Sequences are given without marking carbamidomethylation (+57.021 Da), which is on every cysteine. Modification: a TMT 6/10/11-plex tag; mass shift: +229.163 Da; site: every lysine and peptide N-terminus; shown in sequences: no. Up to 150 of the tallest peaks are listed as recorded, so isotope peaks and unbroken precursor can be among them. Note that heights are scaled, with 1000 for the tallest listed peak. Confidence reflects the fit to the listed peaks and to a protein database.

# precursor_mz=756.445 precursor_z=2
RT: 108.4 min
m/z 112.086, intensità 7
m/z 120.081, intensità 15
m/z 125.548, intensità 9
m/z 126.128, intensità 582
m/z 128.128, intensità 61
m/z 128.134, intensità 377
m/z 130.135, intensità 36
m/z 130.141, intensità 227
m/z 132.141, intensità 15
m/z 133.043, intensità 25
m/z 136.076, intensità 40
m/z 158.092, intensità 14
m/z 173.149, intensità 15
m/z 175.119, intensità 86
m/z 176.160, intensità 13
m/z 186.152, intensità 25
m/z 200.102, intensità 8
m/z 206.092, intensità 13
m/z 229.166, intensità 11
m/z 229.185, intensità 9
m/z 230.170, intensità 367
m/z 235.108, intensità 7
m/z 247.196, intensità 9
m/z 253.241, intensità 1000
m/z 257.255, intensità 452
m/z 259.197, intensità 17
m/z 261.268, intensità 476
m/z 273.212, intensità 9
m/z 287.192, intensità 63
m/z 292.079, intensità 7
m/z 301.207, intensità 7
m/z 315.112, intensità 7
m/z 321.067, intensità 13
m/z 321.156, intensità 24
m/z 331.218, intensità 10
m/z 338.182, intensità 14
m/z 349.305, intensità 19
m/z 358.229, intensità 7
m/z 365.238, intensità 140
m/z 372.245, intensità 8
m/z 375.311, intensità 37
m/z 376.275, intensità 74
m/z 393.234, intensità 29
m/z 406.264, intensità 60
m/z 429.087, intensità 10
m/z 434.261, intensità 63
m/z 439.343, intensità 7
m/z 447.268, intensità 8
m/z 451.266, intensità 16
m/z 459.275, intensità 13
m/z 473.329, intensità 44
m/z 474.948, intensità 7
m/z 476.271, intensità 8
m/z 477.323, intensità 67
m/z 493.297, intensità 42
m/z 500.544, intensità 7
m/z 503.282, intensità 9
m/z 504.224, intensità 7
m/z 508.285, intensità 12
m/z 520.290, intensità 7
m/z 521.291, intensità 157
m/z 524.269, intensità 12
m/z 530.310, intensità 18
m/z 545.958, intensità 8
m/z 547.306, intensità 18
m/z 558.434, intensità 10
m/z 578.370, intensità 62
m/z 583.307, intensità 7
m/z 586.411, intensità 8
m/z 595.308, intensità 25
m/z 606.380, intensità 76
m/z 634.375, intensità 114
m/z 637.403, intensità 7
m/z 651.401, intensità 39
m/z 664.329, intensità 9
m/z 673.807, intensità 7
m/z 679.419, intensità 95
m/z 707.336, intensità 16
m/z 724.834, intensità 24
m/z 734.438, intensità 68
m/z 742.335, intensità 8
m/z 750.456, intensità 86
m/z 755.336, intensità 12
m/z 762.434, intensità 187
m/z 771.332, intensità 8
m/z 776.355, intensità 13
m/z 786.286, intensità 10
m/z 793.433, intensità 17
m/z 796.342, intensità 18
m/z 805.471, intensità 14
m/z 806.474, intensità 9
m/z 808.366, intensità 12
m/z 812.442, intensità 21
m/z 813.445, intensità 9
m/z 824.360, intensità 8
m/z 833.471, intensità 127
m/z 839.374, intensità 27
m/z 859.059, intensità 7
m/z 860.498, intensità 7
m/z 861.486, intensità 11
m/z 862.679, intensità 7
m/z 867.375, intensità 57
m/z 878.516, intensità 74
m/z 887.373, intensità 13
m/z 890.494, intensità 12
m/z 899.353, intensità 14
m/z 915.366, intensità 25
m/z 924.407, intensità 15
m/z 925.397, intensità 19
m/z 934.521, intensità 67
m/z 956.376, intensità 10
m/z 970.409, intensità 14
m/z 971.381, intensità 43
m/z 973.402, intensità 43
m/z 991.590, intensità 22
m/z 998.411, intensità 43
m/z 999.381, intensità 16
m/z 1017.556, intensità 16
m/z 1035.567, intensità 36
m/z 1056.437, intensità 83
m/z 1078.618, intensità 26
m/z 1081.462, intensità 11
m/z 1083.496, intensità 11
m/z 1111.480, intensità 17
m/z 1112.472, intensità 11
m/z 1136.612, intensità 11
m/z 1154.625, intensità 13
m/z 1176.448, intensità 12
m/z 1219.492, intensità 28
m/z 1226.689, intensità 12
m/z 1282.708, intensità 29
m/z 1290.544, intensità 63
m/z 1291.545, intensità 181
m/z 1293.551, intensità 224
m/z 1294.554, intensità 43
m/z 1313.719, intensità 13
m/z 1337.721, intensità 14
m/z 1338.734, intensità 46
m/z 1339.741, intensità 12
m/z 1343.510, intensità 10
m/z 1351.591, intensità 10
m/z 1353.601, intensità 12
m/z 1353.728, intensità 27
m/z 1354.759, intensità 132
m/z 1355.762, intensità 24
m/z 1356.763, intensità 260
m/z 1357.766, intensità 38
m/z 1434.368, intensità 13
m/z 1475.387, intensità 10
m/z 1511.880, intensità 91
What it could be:
* GFSLQATTTK - 99%
Matched intensity: 41% | Protein: Metalloendopeptidase (MGAL_10B021822, A0A8B6HP21) | Protein positions: 497-506 | Species: Mytilus galloprovincialis | Neutral mass: 1510.875 Da
Explained peaks: F immonium 120.081; tag reporter 126.128; tag reporter 128.128; tag reporter 128.134; tag reporter 130.135; tag reporter 130.141; cleaved tag 230.170; a1 259.197; b1 287.192; y1 376.275; a2 406.264; b2 434.261; y2 477.323; a3 493.297; b3-H2O 503.282; b3 521.291; y3 578.370; a4 606.380; b4 634.375; y4 679.419; a5 734.438; y5 750.456; b5 762.434; a6 805.471; a6 isotope 806.474; b6 833.471; y6-H2O 860.498; y6-NH3 861.486; y6 878.516; b7 934.521; y7 991.590; b8-H2O 1017.556; b8 1035.567; b9 1136.612; precursor 1511.880

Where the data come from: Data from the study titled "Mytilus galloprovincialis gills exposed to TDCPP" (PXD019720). The sample analysed here came from Mytilus galloprovincialis. Conditions of this sample: run type: fraction series; material: gills; mixed conditions: control, solvent control (acetone) and TDCPP 10 µg/L at 7 and 28 days; extract: high pH reversed-phase peptide fraction; fraction: fraction 7. The peptides result from digestion with trypsin. The mass spectrometer was LTQ Orbitrap Elite.